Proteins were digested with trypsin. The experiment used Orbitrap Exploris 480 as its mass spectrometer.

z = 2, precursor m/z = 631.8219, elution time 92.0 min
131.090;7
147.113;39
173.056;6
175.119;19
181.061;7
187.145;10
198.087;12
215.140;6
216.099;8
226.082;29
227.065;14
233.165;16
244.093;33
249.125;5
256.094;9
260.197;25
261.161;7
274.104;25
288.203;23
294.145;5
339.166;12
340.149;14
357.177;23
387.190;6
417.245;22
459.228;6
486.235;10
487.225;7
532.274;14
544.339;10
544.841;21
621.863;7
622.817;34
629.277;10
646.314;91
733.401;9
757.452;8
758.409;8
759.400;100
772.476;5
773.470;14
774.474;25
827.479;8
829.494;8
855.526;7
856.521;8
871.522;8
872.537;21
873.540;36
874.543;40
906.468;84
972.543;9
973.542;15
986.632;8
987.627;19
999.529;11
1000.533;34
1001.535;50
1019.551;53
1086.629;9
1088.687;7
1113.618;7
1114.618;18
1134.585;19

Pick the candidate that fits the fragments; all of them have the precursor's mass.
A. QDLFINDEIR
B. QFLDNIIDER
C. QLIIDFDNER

A
Count of matched b and y ions: 11 for A, 4 for B and 2 for C.

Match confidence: secure, 99%
Peak labels: 175.119 is y1 | 216.099 is a2 | 226.082 is b2-H2O | 227.065 is b2-NH3 | 233.165 is int LF-CO | 244.093 is b2 | 261.161 is int LF | 288.203 is y2 | 339.166 is b3-H2O | 340.149 is b3-NH3 | 357.177 is b3 | 417.245 is y3 | 486.235 is b4-H2O | 532.274 is y4 | 622.817 is parent-H2O 2+ | 646.314 is y5 | 759.400 is y6 | 906.468 is y7 | 1001.535 is y8-H2O | 1019.551 is y8 | 1134.585 is y9